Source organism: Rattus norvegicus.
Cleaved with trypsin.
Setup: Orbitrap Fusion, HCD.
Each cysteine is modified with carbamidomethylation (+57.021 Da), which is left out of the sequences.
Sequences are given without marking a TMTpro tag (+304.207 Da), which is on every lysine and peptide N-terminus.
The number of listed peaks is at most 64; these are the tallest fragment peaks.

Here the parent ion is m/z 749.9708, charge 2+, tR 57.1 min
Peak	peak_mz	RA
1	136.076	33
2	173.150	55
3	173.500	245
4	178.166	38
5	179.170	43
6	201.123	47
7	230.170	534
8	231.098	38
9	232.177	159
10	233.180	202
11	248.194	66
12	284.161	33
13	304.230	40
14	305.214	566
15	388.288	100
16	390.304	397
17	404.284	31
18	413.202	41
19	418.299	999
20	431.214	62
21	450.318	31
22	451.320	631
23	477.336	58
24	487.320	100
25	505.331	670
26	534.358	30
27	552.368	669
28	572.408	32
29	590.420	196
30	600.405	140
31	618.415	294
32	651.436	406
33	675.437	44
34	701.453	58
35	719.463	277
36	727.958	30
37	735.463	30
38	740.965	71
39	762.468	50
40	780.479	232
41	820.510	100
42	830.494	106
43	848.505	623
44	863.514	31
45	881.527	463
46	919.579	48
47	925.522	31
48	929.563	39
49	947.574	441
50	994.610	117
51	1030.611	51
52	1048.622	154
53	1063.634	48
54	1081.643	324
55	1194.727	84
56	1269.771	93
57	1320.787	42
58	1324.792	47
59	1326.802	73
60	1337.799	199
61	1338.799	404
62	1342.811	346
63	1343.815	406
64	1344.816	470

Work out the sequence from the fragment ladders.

A neutral mass of 1497.927 Da follows from the precursor at m/z 749.9708 with charge 2+.

y ions, from the C-terminus, starting at water plus a proton (19.018):
y1 451.320: +432.302 = K(+304.21)
y2 552.368: +101.048 = T
y3 651.436: +99.068 = V
y4 780.479: +129.043 = E
y5 881.527: +101.048 = T
y6 994.610: +113.083 = L/I
y7 1081.643: +87.033 = S
Delta (MH+ - last y): 417.29 = L/I with the terminal +304.21

b series, N-terminal end first, starting from the mass of a proton (1.007):
b1 418.299: +417.292 = L/I with the terminal +304.21
b2 505.331: +87.032 = S
b3 618.415: +113.084 = L/I
b4 719.463: +101.048 = T
b5 848.505: +129.042 = E
b6 947.574: +99.069 = V
b7 1048.622: +101.048 = T
Between the last b ion and the whole peptide (MH+ - H2O): 432.30 = K(+304.21)

The match is LSITEVTK (calculated mass 1497.926 Da). Note that the steps do not separate L from I.

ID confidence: 99%
Interpreted peaks: 418.299 is b1 | 505.331 is b2 | 552.368 is y2 | 451.320 is y1 | 848.505 is b5 | 305.214 is cleaved tag | 881.527 is y5 | 947.574 is b6 | 651.436 is y3 | 390.304 is a1 | 1081.643 is y7 | 618.415 is b3 | 719.463 is b4 | 780.479 is y4 | 590.420 is a3 | 1048.622 is b7 | 600.405 is b3-H2O | 994.610 is y6 | 830.494 is b5-H2O | 820.510 is a5 | 487.320 is b2-H2O | 740.965 is precursor-H2O++ | 431.214 is int(SITE) | 477.336 is a2 | 701.453 is b4-H2O | 1030.611 is b7-H2O | 762.468 is y4-H2O | 1063.634 is y7-H2O | 919.579 is a6 | 201.123 is int(SI) | 929.563 is b6-H2O | 231.098 is int(TE) | 863.514 is y5-H2O | 534.358 is y2-H2O